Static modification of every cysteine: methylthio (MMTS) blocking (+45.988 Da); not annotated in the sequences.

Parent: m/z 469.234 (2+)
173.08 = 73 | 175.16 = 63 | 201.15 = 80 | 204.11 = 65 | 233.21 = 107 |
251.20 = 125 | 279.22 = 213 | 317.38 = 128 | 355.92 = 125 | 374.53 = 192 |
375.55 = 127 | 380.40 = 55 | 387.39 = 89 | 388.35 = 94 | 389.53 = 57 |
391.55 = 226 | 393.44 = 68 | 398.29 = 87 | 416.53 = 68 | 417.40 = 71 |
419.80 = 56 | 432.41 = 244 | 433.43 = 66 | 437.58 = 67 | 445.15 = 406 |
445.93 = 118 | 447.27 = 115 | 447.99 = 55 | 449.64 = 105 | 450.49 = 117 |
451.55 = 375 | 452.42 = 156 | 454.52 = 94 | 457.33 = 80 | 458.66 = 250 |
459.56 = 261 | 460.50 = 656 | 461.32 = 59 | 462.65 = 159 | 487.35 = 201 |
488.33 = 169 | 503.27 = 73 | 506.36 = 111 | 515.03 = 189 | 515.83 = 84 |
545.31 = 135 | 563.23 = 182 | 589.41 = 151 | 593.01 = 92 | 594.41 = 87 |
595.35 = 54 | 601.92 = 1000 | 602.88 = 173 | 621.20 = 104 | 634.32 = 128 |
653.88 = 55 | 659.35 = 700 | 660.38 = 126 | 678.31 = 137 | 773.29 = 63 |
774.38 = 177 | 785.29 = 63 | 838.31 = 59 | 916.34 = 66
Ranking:
1. YDNIDLGK (confident, 99%)
Elemental formula: C41H64N10O15
Share of listed intensity explained: 29%
Backbone bonds with an ion: 5 of 7
Measured neutral mass: 936.453 Da
Order taken from the database: Y1-D2, G7-K8
Ion assignments: 204.11 y2, 251.20 a2, 279.22 b2, 317.38 y3, 432.41 y4, 433.43 y4 M+1, 460.50 parent-H2O++, 506.36 b4, 545.31 y5, 621.20 b5, 659.35 y6, 660.38 y6 M+1, 773.29 b7-H2O, 774.38 y7 or b7-NH3

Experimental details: Taxonomy: Bemisia tabaci. Conditions of this sample: material: whole adult insects; medium: cotton seedlings. Enzyme: trypsin. Run on LTQ Orbitrap Velos. Fragments were measured at unit resolution, so match them within 0.5 m/z.